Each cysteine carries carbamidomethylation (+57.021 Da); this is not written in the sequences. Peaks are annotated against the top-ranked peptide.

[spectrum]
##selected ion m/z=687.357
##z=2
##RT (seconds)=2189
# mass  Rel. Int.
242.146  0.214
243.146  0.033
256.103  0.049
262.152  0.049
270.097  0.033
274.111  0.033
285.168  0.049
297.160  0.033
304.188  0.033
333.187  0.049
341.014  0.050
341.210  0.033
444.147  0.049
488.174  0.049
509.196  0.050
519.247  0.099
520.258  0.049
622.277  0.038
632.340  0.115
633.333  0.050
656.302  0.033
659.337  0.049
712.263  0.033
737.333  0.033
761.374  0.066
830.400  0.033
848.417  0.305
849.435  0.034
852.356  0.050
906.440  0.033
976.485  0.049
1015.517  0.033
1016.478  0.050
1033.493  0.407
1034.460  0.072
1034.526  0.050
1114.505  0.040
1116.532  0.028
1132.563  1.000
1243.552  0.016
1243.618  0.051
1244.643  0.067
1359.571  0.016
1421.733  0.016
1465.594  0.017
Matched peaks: 262.15: y2 +SR, 333.19: y3 +A, 519.25: y5 +GE, 632.34: y6 +I, 761.37: y7 +E, 848.42: y8 +S, 976.49: y9 +Q, 1033.49: y10 +G, 1132.56: y11 +V, 242.15: b2 +IQ, 830.40: y8-18, 1016.48: y10-17
Best match: IQVGQSEIGEASR, probability 99%
Formula: C56H96N18O22
Monoisotopic mass: 1372.6947 Da
Backbone bonds with an ion: 9 of 12
Residues the ladder does not order: I1-Q2, G9-E10, S12-R13

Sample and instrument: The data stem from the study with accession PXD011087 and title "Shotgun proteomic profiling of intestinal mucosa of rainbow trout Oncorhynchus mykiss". Sample source (organism): Oncorhynchus mykiss. Sample details: material: posterior intestinal mucosa; treatment: mock exposure (sterile tryptic soya broth); time: 3 days post exposure; extract: FASP tryptic digest. The proteins were cleaved with trypsin. For these measurements the instrument was TripleTOF 5600.